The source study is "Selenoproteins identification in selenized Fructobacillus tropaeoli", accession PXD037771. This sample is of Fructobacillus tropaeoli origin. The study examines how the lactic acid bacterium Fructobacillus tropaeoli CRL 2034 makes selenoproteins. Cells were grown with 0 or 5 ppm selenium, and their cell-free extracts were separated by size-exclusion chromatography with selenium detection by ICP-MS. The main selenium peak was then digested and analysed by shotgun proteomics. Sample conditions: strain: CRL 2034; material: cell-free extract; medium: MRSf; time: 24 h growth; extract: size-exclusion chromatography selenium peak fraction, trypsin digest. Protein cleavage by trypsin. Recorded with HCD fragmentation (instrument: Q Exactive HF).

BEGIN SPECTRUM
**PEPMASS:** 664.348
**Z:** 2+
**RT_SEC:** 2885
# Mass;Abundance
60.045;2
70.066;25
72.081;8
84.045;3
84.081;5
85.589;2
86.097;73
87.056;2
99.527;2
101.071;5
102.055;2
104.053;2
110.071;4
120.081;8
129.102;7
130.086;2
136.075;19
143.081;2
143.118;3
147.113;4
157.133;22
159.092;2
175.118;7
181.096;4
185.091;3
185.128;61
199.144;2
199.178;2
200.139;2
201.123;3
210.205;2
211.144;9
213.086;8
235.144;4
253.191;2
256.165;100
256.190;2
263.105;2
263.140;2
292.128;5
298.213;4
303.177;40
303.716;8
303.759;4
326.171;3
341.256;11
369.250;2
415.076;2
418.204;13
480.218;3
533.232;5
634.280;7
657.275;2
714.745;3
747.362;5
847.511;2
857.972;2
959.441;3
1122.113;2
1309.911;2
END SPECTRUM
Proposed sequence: IAALPDLTN(deam)DQR (prob. 99%)
Modified residues: deamidation on N9 | Explained intensity: 75% | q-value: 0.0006 | Protein match: Exopolysaccharide export protein/domain GumC/Wzc1 (GumC) (R53137_KAKDMLNK_00104, A0ABN9YNG7) | Taxon: Fructobacillus tropaeoli | Neutral mass: 1326.681 Da
Peak labels: 70.066: immonium P; 84.045: immonium Q-NH3; 86.097: immonium L/I; 101.071: immonium Q; 143.081: internal AA; 157.133: a2; 175.118: y1; 185.091: internal PD-CO; 185.128: b2; 211.144: internal LP; 213.086: internal PD; 256.165: b3; 303.177: y2; 326.171: internal LPD; 341.256: a4; 369.250: b4; 418.204: y3; 533.232: y4; 634.280: y5; 657.275: internal PDLTN(deam)D; 747.362: y6; 959.441: y8